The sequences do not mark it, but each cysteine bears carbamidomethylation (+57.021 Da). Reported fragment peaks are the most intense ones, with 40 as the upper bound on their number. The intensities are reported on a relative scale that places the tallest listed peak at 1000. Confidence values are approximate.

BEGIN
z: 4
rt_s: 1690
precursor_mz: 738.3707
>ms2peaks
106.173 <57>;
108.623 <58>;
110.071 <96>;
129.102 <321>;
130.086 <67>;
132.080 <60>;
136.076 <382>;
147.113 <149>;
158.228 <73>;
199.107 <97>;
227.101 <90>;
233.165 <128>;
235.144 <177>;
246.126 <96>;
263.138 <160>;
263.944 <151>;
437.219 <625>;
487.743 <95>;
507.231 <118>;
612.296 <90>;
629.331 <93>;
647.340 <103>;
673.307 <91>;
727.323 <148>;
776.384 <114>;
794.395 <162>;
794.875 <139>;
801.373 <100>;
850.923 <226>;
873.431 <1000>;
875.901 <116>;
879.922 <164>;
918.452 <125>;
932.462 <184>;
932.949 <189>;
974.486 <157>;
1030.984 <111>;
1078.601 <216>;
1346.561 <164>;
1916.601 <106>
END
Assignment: YVLHCQGTEEEKILYLTPEQEKDK
P(correct): 90%
Monoisotopic mass: 2949.4430 Da
Precursor error: +3.6 ppm
Share of listed intensity explained: 71%
Peak labels: H immonium 110.071, y1-H2O+ 129.102, y1-NH3+ 130.086, Y immonium 136.076, y1+ 147.113, internal-TP 199.107, internal-PE 227.101, a2+ 235.144, b2+ 263.138, y7++ 437.219, y8++ 487.743, internal-PEQEK 612.296, y5-H2O+ 629.331, y5+ 647.340, b5+ 673.307, internal-PEQEKD 727.323, y6+ 776.384, b6+ 801.373, b14++ 850.923, y7+ 873.431, b15++ 932.462, y8+ 974.486, b17-NH3++ 1030.984, b11+ 1346.561

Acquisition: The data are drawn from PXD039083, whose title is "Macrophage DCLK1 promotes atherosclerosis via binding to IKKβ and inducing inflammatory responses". Source organism: Homo sapiens. Sample details: strain: HEK293T; material: cell lysate immunoprecipitate; genotype: Flag-DCLK1 overexpression; extract: co-immunoprecipitation. Digested with trypsin. Setup: Q Exactive Plus, HCD.